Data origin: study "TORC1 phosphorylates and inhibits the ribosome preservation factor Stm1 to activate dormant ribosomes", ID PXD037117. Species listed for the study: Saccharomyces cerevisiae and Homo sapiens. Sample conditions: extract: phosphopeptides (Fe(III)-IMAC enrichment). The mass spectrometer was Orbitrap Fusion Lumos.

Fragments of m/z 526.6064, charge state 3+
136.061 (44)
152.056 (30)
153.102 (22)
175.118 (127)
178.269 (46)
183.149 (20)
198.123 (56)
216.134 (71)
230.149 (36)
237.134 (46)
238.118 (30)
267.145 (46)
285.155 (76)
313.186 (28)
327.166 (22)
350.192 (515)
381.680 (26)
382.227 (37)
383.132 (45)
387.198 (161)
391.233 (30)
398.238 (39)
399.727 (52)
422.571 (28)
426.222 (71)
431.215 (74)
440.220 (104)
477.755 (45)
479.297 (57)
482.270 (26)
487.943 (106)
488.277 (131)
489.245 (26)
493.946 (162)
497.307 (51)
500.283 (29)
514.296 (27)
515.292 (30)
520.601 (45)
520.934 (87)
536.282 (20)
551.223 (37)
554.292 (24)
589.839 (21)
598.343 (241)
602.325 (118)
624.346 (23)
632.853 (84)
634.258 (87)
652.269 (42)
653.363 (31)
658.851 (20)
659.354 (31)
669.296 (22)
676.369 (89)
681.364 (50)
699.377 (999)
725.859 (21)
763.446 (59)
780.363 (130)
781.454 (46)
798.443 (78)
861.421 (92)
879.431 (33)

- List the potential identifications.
  KSS(+79.97)PATKVPSKPDR [almost certain, 98%]

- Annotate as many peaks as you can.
  699.38 y6, 350.19 y6++, 598.34 y11++, 493.95 precursor-H3PO4+++, 387.20 y3, 780.36 b7, 175.12 y1, 602.33 y5, 440.22 b8++, 861.42 b8-H2O, 676.37 y13-H3PO4++, 634.26 b6-H2O, 520.93 precursor-NH3+++, 632.85 y12-H3PO4++, 798.44 y7, 285.16 b3-H3PO4, 431.22 b8-H2O++, 216.13 b2, 198.12 b2-H2O, 399.73 y7++, 497.31 PATKV internal, 681.36 y6-H2O, 781.45 b8-H3PO4, 520.60 precursor-H2O+++, 383.13 b3, 652.27 b6, 398.24 PATK internal, 551.22 b5, 230.15 TK internal, 879.43 b8, 653.36 b13-H3PO4++, 515.29 y4, 391.23 b8-H3PO4++, 313.19 PSK internal, 514.30 y9++, 381.68 b7-H2O++, 554.29 b6-H3PO4

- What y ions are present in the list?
  y1, y3, y4, y5, y6, y7, y9 and y11.

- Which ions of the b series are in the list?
  b2, b3, b5, b6, b7 and b8.